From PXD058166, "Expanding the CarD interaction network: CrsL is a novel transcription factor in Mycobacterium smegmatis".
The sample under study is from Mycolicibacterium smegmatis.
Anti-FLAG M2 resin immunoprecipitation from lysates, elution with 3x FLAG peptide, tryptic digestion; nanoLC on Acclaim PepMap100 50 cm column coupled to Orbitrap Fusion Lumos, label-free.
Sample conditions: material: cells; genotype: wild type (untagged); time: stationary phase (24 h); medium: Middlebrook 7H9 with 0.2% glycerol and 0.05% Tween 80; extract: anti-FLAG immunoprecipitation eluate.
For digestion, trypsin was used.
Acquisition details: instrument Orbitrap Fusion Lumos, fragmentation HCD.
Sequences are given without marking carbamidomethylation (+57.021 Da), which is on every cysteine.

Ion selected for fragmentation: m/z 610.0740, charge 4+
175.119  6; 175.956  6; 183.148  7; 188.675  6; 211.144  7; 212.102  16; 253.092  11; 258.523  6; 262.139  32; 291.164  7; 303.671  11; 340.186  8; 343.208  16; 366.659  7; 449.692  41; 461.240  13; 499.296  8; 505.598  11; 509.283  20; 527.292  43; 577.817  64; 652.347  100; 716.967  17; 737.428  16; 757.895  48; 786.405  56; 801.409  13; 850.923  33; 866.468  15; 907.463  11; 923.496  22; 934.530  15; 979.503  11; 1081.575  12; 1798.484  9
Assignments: 652.347 = y11++; 786.405 = y14++; 757.895 = y13++; 527.292 = b5; 850.923 = y15++; 923.496 = b9; 509.283 = b5-H2O; 212.102 = internal PN; 737.428 = b7; 866.468 = b8; 907.463 = y16++; 979.503 = y8; 303.671 = b6-H2O++; 505.598 = y13+++; 340.186 = internal PLE; 499.296 = a5; 211.144 = internal PL; 183.148 = internal PL-CO; 175.119 = y1
Assignment: RAPTTPLEGPNPARPPSNFYVR
Estimated confidence: 90%
Alternatives: nothing close
Calculated monoisotopic mass: 2436.2662 Da
Error: +0.3 ppm
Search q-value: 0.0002
Residues whose order the peaks leave open: R1-T5, P10-N11, P12-R14, P15-V21